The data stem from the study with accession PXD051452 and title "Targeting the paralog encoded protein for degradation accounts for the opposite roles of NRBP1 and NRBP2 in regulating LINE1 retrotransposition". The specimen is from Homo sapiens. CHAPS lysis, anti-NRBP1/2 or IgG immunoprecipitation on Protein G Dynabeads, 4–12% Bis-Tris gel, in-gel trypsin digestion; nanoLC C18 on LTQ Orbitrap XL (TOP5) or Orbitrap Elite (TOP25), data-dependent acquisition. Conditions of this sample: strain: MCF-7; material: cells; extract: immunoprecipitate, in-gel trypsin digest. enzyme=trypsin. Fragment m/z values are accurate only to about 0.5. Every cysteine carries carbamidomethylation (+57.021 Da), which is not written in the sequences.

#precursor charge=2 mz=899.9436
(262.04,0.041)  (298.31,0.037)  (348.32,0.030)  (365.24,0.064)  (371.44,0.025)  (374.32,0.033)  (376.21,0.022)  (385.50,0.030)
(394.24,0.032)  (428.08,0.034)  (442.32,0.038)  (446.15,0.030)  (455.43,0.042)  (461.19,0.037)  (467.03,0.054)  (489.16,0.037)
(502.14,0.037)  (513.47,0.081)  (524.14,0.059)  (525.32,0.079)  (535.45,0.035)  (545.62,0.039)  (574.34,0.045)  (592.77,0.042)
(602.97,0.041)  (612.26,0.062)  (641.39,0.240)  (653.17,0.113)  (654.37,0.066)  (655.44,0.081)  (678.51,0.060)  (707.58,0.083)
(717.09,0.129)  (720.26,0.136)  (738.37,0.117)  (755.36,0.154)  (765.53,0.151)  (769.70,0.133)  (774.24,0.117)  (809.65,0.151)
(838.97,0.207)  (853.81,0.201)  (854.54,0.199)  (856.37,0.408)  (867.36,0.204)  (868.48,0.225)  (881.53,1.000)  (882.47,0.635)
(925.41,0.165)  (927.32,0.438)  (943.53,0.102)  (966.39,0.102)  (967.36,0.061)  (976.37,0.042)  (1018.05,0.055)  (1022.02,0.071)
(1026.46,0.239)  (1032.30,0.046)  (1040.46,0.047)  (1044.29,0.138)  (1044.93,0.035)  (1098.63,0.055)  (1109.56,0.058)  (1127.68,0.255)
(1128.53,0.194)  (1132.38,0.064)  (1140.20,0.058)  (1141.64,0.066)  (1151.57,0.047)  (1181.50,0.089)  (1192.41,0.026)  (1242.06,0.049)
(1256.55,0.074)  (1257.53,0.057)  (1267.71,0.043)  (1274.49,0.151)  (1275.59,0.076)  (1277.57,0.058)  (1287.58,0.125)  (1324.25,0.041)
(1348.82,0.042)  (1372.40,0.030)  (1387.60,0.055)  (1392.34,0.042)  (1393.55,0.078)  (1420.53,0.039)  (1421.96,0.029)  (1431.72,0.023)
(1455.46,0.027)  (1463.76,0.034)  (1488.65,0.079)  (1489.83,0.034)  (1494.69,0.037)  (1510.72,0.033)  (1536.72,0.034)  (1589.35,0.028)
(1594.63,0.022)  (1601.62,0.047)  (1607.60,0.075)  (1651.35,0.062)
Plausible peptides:
  NPVTIFSLATNEM(ox)W(kyn)R | 90%
Chemical formula: C79H123N21O25S
Theoretical neutral mass: 1797.8720 Da
Cleavages seen: 11 of 14
Source protein: Single-stranded DNA-binding protein, mitochondrial (SSBP1, Q04837)
Location: 52-66
Species: Homo sapiens
Fragment matches:
365.24 → y(2)
394.24 → b(4)-H2O
525.32 → b(5)
641.39 → y(4)
655.44 → b(6)-NH3
738.37 → y(5)-NH3
755.36 → y(5)
854.54 → b(8)-H2O
856.37 → y(6)
925.41 → b(9)-H2O
927.32 → y(7)
943.53 → b(9)
1026.46 → b(10)-H2O
1040.46 → y(8)
1109.56 → y(9)-H2O
1127.68 → y(9)
1128.53 → y(9) iso1
1141.64 → b(11)-NH3
1256.55 → y(10)-H2O
1274.49 → y(10)
1275.59 → y(10) iso1
1287.58 → b(12)
1387.60 → y(11)
1488.65 → y(12)
1489.83 → y(12) iso1